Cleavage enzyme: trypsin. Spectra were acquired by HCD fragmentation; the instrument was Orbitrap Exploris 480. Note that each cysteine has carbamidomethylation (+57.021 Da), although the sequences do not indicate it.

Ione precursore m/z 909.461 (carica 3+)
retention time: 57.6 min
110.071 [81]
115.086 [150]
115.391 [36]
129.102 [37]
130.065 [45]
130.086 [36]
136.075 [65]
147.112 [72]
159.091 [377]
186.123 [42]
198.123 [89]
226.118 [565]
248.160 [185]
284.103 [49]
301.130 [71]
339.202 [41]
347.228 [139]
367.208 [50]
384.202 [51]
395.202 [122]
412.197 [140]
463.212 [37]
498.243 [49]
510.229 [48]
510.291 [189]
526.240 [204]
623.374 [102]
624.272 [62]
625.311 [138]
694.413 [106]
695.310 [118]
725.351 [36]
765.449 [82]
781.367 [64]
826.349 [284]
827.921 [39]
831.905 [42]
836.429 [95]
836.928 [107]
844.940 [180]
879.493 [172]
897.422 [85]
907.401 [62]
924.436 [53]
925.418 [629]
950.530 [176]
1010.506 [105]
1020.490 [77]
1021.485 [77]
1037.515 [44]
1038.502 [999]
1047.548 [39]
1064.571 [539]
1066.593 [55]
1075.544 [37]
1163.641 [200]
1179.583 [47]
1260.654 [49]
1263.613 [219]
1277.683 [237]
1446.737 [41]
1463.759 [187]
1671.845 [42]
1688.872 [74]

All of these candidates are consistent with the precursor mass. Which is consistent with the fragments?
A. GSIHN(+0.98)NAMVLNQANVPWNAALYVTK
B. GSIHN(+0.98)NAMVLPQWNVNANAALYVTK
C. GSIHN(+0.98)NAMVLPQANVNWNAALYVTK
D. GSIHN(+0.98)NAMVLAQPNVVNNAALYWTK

Choice B, GSIHN(+0.98)NAMVLPQWNVNANAALYVTK. Looking at matched b and y ions, we get 19 for A, 27 for B, 21 for C and 12 for D.

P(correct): 0.90
Other contenders: GSIHNN(+0.98)AMVLPQWNVNANAALYVTK 0.05
Annotation (top candidate):
110.071 Imm-H
129.102 y1-H2O
130.086 y1-NH3
136.075 Imm-Y
147.112 y1
159.091 Imm-W
198.123 int(PQ-CO)
226.118 int(PQ)
248.160 y2
301.130 int(WN)
339.202 int(LPQ)
347.228 y3
367.208 a4
395.202 b4
412.197 int(PQW)
463.212 b9++
510.229 b5
510.291 y4
526.240 int(PQWN)
623.374 y5
624.272 b6
625.311 int(PQWNV)
694.413 y6
695.310 b7
725.351 b13++
765.449 y7
826.349 b8
831.905 b15++
836.429 y15-NH3++
836.928 y15-NH3++ 13C
844.940 y15++
879.493 y8
897.422 a9
907.401 b9-H2O
924.436 b17++
925.418 b9
950.530 y9
1010.506 a10
1020.490 b10-H2O
1021.485 b10-H2O 13C
1038.502 b10
1047.548 y10-NH3
1064.571 y10
1163.641 y11
1260.654 y12-NH3
1263.613 b12
1277.683 y12
1446.737 y13-NH3
1463.759 y13
1671.845 y15-NH3
1688.872 y15